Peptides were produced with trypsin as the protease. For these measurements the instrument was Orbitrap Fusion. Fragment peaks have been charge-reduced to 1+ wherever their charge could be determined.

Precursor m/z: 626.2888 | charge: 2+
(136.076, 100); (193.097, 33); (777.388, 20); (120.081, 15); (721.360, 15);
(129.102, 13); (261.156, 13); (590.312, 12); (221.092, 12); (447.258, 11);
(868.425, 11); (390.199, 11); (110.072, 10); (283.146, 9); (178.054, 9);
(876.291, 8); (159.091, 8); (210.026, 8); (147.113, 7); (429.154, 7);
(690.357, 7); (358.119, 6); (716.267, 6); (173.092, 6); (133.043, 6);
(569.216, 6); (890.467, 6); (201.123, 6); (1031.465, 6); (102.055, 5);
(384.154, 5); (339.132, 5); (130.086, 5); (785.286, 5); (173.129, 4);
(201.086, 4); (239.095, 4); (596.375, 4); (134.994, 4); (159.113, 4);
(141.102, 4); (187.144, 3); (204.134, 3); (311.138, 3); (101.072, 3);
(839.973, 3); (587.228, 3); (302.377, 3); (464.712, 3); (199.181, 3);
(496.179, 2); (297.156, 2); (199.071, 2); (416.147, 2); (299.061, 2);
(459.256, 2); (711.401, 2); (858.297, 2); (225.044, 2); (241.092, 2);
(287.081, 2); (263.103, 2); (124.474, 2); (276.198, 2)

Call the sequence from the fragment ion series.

The precursor sits at m/z 626.2888 with charge 2+, so the neutral mass is 1250.563 Da.

y ions in order from the C-terminus, measured from water plus a proton (19.018):
y1 147.113: +128.095 = K
y2 204.134: +57.021 = G
y3 261.156: +57.022 = G
y4 390.199: +129.043 = E
y6 590.312: +200.113 = maybe L/I + S, or T + V; order not shown
y7 721.360: +131.048 = M
y8 868.425: +147.065 = F
Last y -> MH+ (whole peptide): 383.15 = a gap that this step does not resolve

We read the b series from the N-terminus, starting from a proton (1.007):
b2 221.092: +220.085 = maybe G + Y; order not shown
b3 384.154: +163.062 = Y

Partial sequence: <220.085>YFM<200.113>EGGK.

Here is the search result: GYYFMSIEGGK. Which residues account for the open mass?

220.085 Da is GY, whose residues add up to 220.085.
200.113 Da is SI, whose residues add up to 200.116.
The peptide's calculated mass is 1250.564 Da.

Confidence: very strong
Interpreted peaks: y1+ (147.113) | y2+ (204.134) | y3+ (261.156) | y4+ (390.199) | y6+ (590.312) | y7+ (721.360) | y8+ (868.425) | b2+ (221.092) | b3+ (384.154) | y1-H2O+ (129.102) | y1-NH3+ (130.086) | a2+ (193.097) | int SI-CO (173.129) | int SI (201.123) | int YF-CO (283.146) | int YF (311.138) | imm. E (102.055) | imm. F (120.081) | imm. Y (136.076)